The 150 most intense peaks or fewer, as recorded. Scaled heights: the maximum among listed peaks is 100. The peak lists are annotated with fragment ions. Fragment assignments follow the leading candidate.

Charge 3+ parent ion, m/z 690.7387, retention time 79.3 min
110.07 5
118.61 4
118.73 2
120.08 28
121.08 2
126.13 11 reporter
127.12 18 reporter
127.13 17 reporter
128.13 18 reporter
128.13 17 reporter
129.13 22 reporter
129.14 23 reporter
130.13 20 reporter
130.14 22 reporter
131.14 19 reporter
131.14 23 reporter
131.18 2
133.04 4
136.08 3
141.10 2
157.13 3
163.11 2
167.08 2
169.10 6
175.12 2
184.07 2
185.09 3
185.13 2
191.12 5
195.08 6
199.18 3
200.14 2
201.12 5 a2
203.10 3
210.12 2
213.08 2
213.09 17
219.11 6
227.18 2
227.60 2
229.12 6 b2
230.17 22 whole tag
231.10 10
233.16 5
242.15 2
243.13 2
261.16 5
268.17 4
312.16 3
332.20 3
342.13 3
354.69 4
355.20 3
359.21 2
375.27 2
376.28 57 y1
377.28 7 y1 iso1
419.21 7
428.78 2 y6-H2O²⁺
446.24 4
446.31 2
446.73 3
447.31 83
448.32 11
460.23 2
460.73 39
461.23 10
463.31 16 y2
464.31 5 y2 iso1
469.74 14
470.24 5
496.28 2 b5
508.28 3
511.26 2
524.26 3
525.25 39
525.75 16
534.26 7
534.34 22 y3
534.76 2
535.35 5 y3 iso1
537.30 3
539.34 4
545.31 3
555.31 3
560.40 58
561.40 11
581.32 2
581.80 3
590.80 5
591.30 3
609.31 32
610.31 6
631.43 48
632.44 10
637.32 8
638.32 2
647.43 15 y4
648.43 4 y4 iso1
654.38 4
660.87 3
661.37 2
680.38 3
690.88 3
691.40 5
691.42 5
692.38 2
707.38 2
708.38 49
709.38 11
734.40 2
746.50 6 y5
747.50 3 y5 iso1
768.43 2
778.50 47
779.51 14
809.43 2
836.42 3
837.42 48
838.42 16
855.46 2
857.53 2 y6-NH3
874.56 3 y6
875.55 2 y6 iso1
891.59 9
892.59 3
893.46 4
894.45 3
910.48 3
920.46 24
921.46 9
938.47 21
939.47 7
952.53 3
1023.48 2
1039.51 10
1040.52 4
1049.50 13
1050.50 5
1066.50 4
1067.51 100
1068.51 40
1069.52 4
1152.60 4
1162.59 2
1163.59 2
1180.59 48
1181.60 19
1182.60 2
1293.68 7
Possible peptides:
1) VEPAVSSIVNSIQVLASK[TMT6plex], 90%
PTMs: a TMT 6/10/11-plex tag on K18; Precursor mass error: +0.4 ppm; Share of listed intensity explained: 25%; Bonds covered: 8 of 17; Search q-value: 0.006; Species: Mus musculus; Observed mass: 2069.194 Da; Residues whose order the peaks leave open: V1-E2, P3-V5, S6-I12

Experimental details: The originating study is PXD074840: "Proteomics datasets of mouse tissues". The specimen is from Mus musculus. Digest: trypsin. Spectra were acquired by HCD fragmentation; the instrument was Orbitrap Exploris 240.